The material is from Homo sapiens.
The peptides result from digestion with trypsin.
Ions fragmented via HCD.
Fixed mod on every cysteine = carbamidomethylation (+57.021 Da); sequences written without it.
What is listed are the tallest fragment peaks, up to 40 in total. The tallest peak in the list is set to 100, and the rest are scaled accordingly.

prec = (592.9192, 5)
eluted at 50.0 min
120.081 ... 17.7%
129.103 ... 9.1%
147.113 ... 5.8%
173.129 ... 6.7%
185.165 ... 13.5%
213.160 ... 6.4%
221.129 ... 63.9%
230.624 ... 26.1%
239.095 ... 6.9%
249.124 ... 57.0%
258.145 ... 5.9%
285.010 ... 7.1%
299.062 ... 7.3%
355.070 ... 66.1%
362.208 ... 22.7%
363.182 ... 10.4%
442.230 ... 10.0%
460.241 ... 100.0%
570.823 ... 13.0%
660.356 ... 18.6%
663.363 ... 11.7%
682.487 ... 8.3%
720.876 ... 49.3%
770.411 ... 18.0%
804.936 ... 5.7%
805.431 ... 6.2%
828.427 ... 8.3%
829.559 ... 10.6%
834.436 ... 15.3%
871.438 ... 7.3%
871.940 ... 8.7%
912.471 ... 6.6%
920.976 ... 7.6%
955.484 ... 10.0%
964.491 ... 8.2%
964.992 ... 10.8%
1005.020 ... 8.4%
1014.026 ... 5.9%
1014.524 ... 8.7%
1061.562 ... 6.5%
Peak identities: 120.081 [imm F] | 129.103 [y1-H2O] | 147.113 [y1] | 185.165 [int IV-CO] | 213.160 [int IV] | 221.129 [a2] | 230.624 [y4^2] | 249.124 [b2] | 258.145 [y2-H2O] | 362.208 [b3] | 442.230 [y4-H2O] | 460.241 [y4] | 660.356 [y6] | 1014.026 [b18-NH3^2] | 1014.524 [b18-NH3^2 13C]
What it could be:
1. TFIVGAQMNVKEFKEHIAASVSIPSEK (90%)
PTMs: none | Elemental formula: C133H214N34O40S | Monoisotopic mass: 2959.5477 Da | Error: +4.0 ppm | Intensity explained: 53% | Bonds covered: 5 of 26 | Protein match: Large proline-rich protein BAG6 (BAG6, P46379) | Position in protein: 30-56 | Protein's organism: Homo sapiens | Observed mass: 2959.560 Da | Residues the ladder does not order: T1-F2, V4-V21, S22-I23, P24-E26